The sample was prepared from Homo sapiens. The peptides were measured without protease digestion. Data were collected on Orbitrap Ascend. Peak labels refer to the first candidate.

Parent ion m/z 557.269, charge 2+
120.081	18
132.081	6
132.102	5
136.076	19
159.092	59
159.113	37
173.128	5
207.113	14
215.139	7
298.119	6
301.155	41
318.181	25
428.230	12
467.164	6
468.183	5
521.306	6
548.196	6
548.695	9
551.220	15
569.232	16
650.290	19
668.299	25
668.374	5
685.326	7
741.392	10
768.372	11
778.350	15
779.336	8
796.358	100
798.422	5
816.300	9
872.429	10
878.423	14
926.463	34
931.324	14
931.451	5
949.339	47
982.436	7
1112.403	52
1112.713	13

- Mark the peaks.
  y1 +L 132.10
y2 +W 318.18
b4 468.18
b5 +T 569.23
b6 +V 668.30
b7 +Q 796.36
b8 +W 982.44
y3-H2O 428.23
b5-H2O 551.22
b6-H2O 650.29
b7-H2O 778.35
b7-NH3 779.34
immonium W 159.09

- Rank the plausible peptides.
  HTDNTVQWL
Confidence: 99%

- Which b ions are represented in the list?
  b4, b5, b6, b7 and b8.

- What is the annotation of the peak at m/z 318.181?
  The ion observed at m/z 318.181 is y2. It represents the last 2 residues (WL), charge 1+.